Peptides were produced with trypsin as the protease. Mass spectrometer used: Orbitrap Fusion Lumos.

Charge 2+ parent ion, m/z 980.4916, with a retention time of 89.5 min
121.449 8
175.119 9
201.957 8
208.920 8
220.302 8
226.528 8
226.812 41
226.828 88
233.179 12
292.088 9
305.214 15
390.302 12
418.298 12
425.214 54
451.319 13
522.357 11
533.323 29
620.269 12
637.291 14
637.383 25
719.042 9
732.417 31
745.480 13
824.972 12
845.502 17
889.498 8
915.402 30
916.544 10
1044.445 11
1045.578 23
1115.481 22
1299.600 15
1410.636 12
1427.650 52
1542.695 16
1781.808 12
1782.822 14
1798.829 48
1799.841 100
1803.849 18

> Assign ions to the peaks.
175.119 is y1 +R, 425.214 is y3 +YS, 637.291 is y5 +PD, 915.402 is y7 +MF, 1044.445 is y8 +E, 1115.481 is y9 +A, 1299.600 is y11 +AL, 1427.650 is y12 +Q, 1542.695 is y13 +D, 418.298 is b1 +[TMTpro]-L, 533.323 is b2 +D, 732.417 is b4 +QA, 845.502 is b5 +L, 916.544 is b6 +A, 1045.578 is b7 +E, 620.269 is y5-NH3, 1410.636 is y12-NH3, 390.302 is a1, 305.214 is cleaved tag

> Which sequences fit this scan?
1. [TMTpro]-LDQALAEMFPDYSR (prob. 99%)

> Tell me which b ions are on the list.
b1, b2, b4, b5, b6 and b7.

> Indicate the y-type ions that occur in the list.
y1, y3, y5, y7, y8, y9, y11, y12 and y13.